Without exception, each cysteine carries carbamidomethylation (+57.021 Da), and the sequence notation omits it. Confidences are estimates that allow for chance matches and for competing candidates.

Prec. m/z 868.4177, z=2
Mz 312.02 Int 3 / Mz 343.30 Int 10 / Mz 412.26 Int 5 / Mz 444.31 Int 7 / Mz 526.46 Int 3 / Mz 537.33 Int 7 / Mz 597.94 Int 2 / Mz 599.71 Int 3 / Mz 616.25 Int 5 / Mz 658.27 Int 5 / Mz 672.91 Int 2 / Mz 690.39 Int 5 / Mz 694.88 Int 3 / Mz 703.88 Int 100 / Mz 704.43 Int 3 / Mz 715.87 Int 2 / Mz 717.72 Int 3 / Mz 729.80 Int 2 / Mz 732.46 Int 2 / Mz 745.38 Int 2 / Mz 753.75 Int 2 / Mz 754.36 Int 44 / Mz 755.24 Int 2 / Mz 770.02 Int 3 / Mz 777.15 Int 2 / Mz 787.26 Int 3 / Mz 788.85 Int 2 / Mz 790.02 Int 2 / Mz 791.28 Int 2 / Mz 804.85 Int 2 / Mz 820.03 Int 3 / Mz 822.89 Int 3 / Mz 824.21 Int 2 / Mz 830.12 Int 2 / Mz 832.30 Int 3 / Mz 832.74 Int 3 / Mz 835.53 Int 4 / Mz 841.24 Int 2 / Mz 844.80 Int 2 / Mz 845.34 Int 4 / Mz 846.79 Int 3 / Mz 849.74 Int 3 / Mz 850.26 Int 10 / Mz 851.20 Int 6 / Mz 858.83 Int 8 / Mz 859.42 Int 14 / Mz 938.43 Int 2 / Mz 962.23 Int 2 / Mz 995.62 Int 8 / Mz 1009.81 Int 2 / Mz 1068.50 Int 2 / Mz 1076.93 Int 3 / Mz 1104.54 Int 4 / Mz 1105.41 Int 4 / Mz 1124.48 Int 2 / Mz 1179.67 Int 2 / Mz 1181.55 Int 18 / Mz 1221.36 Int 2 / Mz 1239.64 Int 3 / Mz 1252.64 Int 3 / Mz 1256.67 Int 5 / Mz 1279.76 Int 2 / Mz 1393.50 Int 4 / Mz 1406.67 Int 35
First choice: EVTPGAGEYDTTATPVK
Est. probability: 99%
Theoretical neutral mass: 1734.8312 Da | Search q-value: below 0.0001 | Taxon: Prymnesium parvum | Precursor neutral mass: 1734.821 Da
Labelled peaks: {"703.88": "y14^2", "754.36": "y15^2", "1406.67": "y14", "1181.55": "y11", "859.42": "p-H2O^2", "343.30": "y3", "995.62": "y9", "444.31": "y4", "537.33": "b6-H2O", "616.25": "y6", "1393.50": "b14", "832.30": "y8", "1252.64": "y12", "312.02": "b3-H2O", "1124.48": "y10"}

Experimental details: organism=Prymnesium parvum. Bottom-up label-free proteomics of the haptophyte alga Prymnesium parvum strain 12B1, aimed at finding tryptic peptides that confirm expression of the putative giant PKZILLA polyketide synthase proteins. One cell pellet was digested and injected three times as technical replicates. Experimental condition: strain: 12B1; material: lyophilized cell pellet; extract: tryptic peptides (urea/SDS lysate). Digestion: trypsin. Mass spectrometer Orbitrap Fusion, fragmentation CID. Fragments were measured at unit resolution, so match them within 0.5 m/z.